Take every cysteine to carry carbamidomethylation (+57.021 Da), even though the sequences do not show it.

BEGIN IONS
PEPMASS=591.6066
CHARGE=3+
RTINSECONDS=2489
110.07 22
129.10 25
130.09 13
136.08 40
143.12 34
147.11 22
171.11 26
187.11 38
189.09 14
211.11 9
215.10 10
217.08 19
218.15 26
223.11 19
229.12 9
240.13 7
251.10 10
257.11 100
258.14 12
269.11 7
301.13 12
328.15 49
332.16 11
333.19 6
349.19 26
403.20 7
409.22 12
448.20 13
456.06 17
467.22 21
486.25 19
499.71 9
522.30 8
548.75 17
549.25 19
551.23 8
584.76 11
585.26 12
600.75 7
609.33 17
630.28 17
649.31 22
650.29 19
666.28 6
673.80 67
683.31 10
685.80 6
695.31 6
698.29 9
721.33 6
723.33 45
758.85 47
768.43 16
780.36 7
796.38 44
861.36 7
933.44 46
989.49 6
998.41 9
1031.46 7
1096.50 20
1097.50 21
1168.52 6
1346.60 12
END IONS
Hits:
  (ac)-DVAVSYYHFYHMAK - very high
Molecular formula: C84H113N19O22S; Theoretical neutral mass: 1771.8028 Da; Error: -2.7 ppm; Cleavages seen: 12 of 13; Observed mass: 1771.798 Da; Order taken from the database: D1-V2
Fragment matches:
m/z 147.11: y1
m/z 218.15: y2
m/z 349.19: y3
m/z 486.25: y4
m/z 649.31: y5
m/z 796.38: y6
m/z 933.44: y7
m/z 467.22: y7 2+
m/z 1096.50: y8
m/z 548.75: y8 2+
m/z 630.28: y9 2+
m/z 1346.60: y10
m/z 673.80: y10 2+
m/z 723.33: y11 2+
m/z 758.85: y12 2+
m/z 257.11: b2
m/z 328.15: b3
m/z 129.10: y1-H2O
m/z 130.09: y1-NH3
m/z 332.16: y3-NH3
m/z 229.12: a2
m/z 143.12: int(VA-CO)
m/z 171.11: int(VA)
m/z 187.11: int(VS)
m/z 223.11: int(SY-CO)
m/z 240.13: int(AVS-H2O)
m/z 251.10: int(SY)
m/z 258.14: int(AVS)
m/z 269.11: int(HM)
m/z 301.13: int(YH)
m/z 448.20: int(YHF)
m/z 551.23: int(SYYH)
m/z 110.07: immonium H
m/z 136.08: immonium Y
m/z 549.25: y8 2+ isotope
m/z 1097.50: y8 isotope

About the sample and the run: In terms of species, the sample is from Homo sapiens. Digested with trypsin. Fragment ions were generated by HCD.